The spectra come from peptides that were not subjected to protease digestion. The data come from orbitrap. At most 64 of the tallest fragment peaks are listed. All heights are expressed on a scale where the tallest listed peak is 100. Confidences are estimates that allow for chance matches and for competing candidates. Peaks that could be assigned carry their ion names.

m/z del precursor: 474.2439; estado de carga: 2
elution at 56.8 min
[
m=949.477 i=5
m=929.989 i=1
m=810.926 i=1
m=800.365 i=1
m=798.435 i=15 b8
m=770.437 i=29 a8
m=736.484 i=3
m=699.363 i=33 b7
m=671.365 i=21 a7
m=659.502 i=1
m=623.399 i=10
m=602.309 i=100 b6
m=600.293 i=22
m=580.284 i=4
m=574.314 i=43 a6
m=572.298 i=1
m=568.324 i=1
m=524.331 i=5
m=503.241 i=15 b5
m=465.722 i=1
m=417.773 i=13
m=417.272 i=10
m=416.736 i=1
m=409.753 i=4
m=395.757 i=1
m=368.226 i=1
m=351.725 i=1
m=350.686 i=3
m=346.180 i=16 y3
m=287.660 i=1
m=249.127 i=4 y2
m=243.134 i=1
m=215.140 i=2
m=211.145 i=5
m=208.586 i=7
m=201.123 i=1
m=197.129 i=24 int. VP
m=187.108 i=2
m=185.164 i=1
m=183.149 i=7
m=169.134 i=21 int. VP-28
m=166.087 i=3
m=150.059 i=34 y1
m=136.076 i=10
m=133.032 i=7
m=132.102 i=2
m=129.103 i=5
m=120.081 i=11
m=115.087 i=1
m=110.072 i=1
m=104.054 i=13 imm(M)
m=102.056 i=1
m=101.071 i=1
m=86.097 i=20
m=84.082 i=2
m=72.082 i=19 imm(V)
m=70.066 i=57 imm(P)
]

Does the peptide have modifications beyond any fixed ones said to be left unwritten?
The answer is no.

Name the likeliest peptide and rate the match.
SRMGAVPVM
ID confidence: very high
Competing matches: none found

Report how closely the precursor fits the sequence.
Calculated m/z 474.2437 implies an error of +0.4 ppm.

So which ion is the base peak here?
The ion b6 gives the peak at m/z 602.309; it corresponds to the first 6 residues (SRMGAV), charge 1+.

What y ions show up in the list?
y1, y2 and y3.